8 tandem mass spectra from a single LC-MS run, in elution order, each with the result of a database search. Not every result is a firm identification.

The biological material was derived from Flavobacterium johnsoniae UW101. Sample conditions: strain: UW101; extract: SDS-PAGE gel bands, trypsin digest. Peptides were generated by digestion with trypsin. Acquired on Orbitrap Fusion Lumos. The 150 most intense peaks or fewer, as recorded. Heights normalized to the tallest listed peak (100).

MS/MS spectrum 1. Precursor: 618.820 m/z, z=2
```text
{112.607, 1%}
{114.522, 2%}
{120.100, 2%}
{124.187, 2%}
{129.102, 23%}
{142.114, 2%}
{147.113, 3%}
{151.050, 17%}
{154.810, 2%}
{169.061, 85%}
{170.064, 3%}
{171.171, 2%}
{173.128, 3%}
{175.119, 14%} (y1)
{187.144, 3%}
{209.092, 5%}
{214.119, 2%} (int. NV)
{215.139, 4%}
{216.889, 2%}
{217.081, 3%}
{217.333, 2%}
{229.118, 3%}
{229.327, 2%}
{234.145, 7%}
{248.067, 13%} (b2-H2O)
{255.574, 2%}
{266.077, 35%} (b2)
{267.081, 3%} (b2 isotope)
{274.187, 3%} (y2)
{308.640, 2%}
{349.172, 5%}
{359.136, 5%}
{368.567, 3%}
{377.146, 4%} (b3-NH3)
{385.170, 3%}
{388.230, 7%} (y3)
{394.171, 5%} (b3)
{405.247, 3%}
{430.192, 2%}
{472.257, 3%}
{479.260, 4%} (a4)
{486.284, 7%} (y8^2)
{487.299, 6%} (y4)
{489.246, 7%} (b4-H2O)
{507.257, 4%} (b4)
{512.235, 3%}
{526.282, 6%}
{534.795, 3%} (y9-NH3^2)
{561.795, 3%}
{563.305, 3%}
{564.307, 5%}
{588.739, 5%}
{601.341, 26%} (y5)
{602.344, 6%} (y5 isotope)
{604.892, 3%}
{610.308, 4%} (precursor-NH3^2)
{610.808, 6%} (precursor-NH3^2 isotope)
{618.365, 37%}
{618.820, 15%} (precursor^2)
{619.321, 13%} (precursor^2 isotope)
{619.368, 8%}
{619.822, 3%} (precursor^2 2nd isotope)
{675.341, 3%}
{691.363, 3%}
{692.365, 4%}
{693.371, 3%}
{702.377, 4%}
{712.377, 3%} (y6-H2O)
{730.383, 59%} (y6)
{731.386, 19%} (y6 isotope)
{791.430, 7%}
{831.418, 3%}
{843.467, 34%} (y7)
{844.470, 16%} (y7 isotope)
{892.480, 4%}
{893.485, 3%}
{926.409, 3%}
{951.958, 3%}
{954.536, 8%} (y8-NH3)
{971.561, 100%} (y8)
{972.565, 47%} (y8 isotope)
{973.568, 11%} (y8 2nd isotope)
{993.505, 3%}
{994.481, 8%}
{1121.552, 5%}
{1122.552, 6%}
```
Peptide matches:
1. ENKLENVNVR with a sodium ion in place of a proton (+21.982 Da) (unlocalised) [0.90]
Protein match: Secretion system C-terminal sorting domain-containing protein (Fjoh_1188, A5FKP5); Location: 837-846; Organism: Flavobacterium johnsoniae

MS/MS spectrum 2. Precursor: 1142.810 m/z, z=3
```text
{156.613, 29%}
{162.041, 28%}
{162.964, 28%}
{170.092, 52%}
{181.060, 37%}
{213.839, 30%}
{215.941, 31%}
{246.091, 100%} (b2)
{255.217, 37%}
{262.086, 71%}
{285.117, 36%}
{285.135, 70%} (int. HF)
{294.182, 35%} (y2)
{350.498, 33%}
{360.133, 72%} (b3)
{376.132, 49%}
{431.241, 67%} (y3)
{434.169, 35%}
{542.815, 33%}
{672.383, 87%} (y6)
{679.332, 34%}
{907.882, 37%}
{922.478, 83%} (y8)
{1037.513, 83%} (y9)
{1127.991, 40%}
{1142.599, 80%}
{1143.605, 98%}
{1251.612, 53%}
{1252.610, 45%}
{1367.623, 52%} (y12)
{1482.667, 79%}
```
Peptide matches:
1. NMNFTNANNSSTVM(ox)SDAEDDNTN(deam)SYGALHFK [0.55]
2. NM(ox)NFTNANNSSTVMSDAEDDNTN(deam)SYGALHFK [0.15]
3. NMNFTNANNSSTVM(ox)SDAEDDN(deam)TNSYGALHFK [0.05]
4. other [0.25]

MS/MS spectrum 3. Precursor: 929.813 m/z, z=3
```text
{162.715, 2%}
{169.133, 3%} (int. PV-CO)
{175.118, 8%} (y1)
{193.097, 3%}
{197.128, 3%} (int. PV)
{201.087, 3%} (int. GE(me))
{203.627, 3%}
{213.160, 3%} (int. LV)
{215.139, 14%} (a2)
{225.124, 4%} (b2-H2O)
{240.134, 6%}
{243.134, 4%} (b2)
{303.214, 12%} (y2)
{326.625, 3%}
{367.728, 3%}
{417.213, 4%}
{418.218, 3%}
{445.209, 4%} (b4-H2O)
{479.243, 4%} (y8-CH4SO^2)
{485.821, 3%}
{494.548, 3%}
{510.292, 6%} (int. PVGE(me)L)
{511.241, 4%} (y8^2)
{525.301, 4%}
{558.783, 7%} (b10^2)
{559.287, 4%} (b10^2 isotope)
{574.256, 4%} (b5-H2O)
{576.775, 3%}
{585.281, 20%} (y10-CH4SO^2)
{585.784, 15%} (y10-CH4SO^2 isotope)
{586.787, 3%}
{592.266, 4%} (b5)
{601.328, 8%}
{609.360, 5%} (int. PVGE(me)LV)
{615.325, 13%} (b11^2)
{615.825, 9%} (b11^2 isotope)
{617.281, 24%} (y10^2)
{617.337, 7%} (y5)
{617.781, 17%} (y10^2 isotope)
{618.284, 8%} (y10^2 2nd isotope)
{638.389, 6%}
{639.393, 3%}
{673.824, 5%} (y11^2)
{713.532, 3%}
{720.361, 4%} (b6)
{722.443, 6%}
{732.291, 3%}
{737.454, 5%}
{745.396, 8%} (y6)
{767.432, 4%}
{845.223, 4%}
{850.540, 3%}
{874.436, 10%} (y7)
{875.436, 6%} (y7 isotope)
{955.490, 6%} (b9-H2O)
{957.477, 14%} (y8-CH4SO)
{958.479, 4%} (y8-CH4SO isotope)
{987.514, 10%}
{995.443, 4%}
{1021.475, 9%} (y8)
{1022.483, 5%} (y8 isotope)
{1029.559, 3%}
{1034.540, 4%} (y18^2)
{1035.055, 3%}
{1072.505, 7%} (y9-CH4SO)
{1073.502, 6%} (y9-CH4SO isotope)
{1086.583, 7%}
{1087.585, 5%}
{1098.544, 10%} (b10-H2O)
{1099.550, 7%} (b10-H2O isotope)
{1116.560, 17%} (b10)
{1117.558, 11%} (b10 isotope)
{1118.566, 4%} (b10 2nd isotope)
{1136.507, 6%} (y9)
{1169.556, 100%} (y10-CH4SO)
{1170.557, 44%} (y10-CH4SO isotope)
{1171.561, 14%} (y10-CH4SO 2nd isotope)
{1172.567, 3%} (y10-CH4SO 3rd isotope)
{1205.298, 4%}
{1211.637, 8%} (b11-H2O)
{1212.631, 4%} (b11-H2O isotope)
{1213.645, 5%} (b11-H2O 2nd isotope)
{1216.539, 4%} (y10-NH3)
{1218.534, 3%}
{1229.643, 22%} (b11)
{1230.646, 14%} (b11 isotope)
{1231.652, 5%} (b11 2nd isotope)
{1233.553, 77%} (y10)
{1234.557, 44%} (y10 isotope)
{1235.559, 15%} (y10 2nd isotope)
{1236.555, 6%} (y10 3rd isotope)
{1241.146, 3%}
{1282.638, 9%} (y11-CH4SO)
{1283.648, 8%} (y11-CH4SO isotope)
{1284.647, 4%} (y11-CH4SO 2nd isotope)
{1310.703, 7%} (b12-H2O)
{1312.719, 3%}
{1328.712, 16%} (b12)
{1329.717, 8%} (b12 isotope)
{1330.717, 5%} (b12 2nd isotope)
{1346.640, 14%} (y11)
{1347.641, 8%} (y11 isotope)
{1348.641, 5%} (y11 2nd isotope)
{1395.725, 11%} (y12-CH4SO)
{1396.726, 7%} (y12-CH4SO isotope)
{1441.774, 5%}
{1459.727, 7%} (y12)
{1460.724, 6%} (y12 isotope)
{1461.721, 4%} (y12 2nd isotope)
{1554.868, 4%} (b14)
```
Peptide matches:
1. EIGYEKPVGE(me)LVLLPDM(ox)EQQGEKR [0.85]
2. other [0.15]
Elemental formula: C122H199N31O41S; Backbone bonds with an ion: 15 of 23; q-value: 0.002; Protein match: Peptidase family M4, thermolysin (Fjoh_0886, A5FLJ5); Location: 159-182; Organism: Flavobacterium johnsoniae; Order not shown by the fragments: E1-I2, G3-E5, P7-E10, Q20-E22

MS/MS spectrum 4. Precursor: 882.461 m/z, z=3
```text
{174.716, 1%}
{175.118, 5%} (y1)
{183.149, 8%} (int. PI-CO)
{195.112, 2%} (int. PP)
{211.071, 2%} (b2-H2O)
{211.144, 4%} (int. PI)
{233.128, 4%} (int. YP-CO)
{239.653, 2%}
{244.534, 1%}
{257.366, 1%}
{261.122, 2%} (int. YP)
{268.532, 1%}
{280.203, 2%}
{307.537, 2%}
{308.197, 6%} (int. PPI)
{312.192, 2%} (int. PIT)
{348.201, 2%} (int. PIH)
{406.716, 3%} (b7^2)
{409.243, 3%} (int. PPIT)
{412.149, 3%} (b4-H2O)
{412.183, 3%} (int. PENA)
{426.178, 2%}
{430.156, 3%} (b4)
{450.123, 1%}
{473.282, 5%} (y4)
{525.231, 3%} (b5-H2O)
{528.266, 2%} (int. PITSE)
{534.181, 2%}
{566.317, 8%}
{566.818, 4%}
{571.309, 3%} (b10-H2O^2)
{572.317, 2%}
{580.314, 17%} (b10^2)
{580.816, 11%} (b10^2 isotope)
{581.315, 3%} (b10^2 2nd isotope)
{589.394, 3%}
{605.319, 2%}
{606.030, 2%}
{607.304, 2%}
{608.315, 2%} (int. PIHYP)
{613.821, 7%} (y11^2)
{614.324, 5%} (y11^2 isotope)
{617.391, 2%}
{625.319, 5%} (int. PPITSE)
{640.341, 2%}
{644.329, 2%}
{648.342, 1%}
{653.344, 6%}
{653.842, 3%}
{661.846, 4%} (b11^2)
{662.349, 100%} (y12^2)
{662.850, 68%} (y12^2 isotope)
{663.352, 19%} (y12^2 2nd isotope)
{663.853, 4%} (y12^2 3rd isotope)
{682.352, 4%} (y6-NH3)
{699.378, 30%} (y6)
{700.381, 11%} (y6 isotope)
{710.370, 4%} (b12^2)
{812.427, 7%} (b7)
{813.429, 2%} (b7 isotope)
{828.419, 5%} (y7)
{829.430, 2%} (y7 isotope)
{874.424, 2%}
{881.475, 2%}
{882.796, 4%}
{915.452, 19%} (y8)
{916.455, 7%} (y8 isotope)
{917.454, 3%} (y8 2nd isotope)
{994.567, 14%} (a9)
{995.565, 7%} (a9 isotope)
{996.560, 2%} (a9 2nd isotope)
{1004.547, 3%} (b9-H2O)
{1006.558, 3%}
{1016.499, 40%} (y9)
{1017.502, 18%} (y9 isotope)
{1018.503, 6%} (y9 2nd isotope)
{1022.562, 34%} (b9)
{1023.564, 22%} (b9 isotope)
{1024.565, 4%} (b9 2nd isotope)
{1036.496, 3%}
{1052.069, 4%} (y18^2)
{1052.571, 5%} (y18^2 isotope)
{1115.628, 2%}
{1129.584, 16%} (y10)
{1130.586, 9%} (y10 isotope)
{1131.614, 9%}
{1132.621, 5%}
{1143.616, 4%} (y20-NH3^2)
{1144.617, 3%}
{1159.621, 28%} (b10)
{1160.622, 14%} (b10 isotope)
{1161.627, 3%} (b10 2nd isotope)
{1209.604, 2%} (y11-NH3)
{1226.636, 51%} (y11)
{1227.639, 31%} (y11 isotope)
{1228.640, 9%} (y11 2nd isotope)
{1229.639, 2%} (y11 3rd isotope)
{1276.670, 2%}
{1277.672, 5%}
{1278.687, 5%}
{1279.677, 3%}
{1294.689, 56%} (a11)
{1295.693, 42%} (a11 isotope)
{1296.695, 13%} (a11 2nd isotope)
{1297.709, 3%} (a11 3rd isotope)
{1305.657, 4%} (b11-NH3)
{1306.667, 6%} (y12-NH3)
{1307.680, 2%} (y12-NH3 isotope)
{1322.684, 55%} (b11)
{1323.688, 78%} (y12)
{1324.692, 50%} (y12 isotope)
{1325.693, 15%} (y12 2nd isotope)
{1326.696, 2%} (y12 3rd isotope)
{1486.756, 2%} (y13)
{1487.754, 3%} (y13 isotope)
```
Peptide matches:
1. (ac)-EGNSILRPIHYPPITSEPENAIR [0.75]
2. other [0.25]

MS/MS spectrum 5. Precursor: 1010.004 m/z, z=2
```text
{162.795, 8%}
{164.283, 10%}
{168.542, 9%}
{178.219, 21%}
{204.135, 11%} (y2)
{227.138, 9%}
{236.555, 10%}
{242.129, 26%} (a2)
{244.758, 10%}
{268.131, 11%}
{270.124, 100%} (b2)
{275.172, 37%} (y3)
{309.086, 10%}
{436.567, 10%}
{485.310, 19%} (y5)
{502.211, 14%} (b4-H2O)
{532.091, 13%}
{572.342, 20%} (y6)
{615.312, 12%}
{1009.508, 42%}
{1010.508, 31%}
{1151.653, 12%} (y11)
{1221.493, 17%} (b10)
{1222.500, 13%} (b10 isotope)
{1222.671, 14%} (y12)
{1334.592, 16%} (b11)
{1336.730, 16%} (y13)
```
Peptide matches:
1. (+26)-GWYSYNADTHIISPIAGK [0.85]
2. other [0.15]
Backbone bonds with an ion: 10 of 17; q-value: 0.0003; Protein match: Hypothetical lipoprotein (Fjoh_0248, A5FND4); Location: 139-156; Organism: Flavobacterium johnsoniae; Order not shown by the fragments: G1-W2, Y3-Y5, D8-H10, P14-I15, G17-K18

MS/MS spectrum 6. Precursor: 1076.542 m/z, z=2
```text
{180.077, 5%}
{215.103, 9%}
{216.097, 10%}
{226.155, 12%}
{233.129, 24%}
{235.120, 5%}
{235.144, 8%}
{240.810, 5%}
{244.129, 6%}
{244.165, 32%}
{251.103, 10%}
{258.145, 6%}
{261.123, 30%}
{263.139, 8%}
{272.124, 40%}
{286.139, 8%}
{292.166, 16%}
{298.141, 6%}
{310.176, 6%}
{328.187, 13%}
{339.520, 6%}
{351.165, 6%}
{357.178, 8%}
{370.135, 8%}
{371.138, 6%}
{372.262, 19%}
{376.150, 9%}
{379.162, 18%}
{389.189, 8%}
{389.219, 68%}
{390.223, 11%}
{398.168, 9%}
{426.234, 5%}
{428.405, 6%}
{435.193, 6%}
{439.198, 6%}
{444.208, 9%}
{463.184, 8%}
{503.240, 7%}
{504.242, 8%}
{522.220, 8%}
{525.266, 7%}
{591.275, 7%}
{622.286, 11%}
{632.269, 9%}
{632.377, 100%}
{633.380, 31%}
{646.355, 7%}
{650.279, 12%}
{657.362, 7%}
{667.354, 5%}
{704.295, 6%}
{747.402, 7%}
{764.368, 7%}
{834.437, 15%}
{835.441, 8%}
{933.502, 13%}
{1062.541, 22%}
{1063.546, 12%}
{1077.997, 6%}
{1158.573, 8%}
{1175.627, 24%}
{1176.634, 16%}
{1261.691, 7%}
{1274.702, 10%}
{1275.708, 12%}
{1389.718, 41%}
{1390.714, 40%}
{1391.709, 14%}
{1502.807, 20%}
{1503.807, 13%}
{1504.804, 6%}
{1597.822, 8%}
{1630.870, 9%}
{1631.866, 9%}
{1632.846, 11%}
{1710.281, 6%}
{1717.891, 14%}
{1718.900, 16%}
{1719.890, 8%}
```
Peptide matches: no confident match

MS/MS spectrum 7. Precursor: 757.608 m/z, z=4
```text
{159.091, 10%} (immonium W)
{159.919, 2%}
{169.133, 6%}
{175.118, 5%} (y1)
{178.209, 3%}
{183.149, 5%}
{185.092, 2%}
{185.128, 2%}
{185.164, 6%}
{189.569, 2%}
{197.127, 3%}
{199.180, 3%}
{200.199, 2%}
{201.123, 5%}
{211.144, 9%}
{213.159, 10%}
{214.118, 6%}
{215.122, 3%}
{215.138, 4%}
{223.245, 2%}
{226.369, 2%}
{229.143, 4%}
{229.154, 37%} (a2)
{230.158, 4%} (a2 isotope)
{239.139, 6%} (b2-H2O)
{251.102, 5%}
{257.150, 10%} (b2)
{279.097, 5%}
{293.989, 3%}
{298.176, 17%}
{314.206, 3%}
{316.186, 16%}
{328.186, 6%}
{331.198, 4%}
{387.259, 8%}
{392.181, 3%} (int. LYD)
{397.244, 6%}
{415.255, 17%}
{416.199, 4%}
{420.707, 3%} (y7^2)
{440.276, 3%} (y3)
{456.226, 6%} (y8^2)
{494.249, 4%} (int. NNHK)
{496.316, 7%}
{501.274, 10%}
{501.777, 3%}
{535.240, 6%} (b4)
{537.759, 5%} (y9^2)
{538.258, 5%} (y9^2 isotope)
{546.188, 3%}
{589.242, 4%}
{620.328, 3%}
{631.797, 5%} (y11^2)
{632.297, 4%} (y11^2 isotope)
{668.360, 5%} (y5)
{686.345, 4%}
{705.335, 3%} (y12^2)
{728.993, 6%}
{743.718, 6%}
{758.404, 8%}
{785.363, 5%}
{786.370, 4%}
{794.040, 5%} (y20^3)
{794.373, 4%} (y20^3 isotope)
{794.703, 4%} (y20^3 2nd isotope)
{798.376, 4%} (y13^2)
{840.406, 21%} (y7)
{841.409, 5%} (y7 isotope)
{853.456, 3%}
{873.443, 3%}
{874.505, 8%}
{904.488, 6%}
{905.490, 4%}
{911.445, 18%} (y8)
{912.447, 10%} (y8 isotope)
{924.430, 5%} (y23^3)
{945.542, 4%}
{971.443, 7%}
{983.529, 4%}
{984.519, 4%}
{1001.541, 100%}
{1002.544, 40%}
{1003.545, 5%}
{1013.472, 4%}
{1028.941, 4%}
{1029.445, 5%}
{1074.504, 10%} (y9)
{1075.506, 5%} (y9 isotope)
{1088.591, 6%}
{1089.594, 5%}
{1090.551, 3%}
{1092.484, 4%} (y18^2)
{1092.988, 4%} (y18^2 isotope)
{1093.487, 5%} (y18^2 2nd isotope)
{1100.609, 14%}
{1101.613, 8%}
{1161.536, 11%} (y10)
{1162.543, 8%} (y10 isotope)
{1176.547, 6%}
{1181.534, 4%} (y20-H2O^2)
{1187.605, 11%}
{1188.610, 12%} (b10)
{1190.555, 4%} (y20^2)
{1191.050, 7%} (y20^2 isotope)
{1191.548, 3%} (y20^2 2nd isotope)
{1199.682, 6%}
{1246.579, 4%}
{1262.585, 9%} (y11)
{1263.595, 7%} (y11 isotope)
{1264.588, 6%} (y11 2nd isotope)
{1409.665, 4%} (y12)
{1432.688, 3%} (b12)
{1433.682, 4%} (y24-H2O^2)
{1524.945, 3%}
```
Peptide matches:
1. (ac)-TLYDIPVKDTEDWFTSYAGDNNHKR [0.85]
2. other [0.15]
Elemental formula: C135H195N35O45; Backbone bonds with an ion: 15 of 24; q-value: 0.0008; Protein match: YD repeat protein (Fjoh_0606, A5FMC0); Location: 2330-2354; Organism: Flavobacterium johnsoniae; Order not shown by the fragments: T1-L2, Y3-D4, P6-V7, K8-T10, E11-D12, G19-D20, H23-K24

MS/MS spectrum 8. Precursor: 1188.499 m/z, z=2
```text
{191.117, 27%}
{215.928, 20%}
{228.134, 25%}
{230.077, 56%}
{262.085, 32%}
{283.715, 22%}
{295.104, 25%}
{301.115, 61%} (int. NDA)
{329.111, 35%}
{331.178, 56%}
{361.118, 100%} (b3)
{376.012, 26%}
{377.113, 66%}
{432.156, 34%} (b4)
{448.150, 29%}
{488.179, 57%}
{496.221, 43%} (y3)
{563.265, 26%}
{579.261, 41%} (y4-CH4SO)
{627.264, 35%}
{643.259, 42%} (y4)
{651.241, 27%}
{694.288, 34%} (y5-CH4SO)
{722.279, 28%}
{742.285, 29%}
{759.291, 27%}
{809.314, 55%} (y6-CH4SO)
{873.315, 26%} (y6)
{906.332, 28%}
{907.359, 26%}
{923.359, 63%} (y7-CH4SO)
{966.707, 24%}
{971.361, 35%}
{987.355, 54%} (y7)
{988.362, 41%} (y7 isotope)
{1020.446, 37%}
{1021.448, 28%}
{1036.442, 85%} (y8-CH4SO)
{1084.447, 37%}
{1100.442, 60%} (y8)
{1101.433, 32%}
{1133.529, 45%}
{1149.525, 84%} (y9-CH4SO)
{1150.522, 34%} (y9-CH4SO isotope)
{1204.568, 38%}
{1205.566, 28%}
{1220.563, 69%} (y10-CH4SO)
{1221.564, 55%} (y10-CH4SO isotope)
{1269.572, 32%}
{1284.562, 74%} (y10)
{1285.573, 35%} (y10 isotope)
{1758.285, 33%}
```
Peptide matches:
1. MNDAFDGNNLALLNDDM(ox)MW(diox)K [0.25]
2. MNDAFDGNNLALLNDDM(ox)M(diox)WK [0.10]
3. other [0.65]